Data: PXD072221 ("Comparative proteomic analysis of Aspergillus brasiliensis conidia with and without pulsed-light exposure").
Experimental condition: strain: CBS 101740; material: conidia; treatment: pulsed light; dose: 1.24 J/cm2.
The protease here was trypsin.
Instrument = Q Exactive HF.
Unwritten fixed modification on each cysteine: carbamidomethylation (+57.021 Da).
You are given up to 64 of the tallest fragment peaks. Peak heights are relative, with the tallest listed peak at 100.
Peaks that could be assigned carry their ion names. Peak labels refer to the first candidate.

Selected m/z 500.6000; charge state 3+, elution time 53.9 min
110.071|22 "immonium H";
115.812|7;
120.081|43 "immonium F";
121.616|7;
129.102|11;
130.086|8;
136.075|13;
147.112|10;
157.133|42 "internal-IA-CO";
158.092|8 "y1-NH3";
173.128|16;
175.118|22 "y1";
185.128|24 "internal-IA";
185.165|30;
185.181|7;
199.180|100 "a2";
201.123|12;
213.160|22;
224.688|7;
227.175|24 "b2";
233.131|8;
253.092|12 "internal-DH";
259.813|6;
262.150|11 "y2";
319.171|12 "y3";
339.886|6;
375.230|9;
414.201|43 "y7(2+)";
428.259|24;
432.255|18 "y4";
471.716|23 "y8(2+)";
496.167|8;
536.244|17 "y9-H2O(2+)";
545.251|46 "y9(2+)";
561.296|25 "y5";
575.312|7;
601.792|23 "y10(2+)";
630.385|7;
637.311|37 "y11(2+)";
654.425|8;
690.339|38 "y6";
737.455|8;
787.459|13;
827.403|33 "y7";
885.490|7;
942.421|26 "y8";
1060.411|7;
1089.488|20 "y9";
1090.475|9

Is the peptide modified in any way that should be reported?
None.

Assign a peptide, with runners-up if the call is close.
1) LIALFDHEEIGSR, 99%

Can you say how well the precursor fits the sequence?
The calculated m/z equals 500.5999; accordingly, the error equals +0.1 ppm.

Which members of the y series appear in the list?
y1, y2, y3, y4, y5, y6, y7, y8, y9, y10 and y11.

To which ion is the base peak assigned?
The ion a2 accounts for m/z 199.180: the first 2 residues (LI), charge 1+, minus CO.

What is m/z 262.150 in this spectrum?
The m/z 262.150 peak is y2, meaning the last 2 residues (SR), charge 1+.